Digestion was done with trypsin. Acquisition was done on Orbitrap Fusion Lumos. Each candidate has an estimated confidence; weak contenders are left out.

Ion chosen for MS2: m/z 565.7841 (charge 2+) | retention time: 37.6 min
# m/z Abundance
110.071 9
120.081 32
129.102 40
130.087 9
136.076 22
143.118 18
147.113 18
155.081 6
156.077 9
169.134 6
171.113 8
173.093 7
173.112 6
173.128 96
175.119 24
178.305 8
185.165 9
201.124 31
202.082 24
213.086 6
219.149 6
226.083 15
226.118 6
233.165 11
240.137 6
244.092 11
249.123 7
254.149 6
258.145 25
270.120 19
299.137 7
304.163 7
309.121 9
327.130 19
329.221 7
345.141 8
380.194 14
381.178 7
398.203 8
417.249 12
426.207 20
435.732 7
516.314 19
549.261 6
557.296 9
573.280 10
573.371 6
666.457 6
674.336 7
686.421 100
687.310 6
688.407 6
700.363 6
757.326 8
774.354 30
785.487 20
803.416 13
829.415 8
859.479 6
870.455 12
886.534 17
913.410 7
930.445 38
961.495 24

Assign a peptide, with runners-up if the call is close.
SIGVSNFGVNH
Estimated probability: 0.99
Close rivals: none close

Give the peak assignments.
156.077 is y1, 270.120 is y2, 426.207 is y4, 573.280 is y5, 774.354 is y7, 930.445 is y9, 201.124 is b2, 258.145 is b3, 757.326 is y7-NH3, 913.410 is y9-NH3, 240.137 is b3-H2O, 173.128 is a2, 110.071 is immonium H, 120.081 is immonium F